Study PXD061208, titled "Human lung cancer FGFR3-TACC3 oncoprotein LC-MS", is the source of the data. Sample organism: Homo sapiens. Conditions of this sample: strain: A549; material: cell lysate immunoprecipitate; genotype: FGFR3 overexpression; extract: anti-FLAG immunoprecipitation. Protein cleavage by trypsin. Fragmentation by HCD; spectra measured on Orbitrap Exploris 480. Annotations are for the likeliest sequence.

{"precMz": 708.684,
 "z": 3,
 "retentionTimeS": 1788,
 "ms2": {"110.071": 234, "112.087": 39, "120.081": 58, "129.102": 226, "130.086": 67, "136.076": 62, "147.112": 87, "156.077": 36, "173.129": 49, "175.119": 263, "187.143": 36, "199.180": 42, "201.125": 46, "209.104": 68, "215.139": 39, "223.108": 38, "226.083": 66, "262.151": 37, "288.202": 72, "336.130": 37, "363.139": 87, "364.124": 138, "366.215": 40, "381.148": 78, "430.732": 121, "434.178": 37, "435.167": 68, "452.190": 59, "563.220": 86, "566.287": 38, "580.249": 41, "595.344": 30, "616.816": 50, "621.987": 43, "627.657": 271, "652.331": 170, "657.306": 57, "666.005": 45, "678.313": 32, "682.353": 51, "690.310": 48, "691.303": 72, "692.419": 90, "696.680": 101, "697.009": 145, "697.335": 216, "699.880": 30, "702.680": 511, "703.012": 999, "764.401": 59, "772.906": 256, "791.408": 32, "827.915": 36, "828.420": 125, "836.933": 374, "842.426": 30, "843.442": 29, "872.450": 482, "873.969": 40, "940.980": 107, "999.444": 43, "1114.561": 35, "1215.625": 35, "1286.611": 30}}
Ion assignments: 175.119 y_1 | 288.202 y_2 | 366.215 y_6^2 | 430.732 y_7^2 | 566.287 y_10^2 | 616.816 y_11^2 | 652.331 y_12^2 | 772.906 y_14^2 | 836.933 y_15^2 | 872.450 y_16^2 | 940.980 y_17^2 | 627.657 y_17^3 | 381.148 b_3 | 452.190 b_4 | 580.249 b_5 | 843.442 y_7-NH3 | 1114.561 y_10-NH3 | 699.880 y_13-H2O^2 | 764.401 y_14-NH3^2 | 827.915 y_15-H2O^2 | 828.420 y_15-NH3^2 | 226.083 b_2-H2O | 363.139 b_3-H2O | 364.124 b_3-NH3 | 434.178 b_4-H2O | 435.167 b_4-NH3 | 563.220 b_5-NH3 | 702.680 parent-H2O^3 | 703.012 parent-NH3^3 | 173.129 internal SL-CO | 201.125 internal SL | 209.104 internal HA | 110.071 H immonium | 112.087 R-NH3 immonium
Candidate peptides: {"QDHAQQLATAAEEREASLR": "99%"}
Molecular formula: C86H142N30O33; Monoisotopic mass: 2123.0356 Da; Matched intensity: 73%; Bond coverage: 11 of 18; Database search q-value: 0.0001; Species: Homo sapiens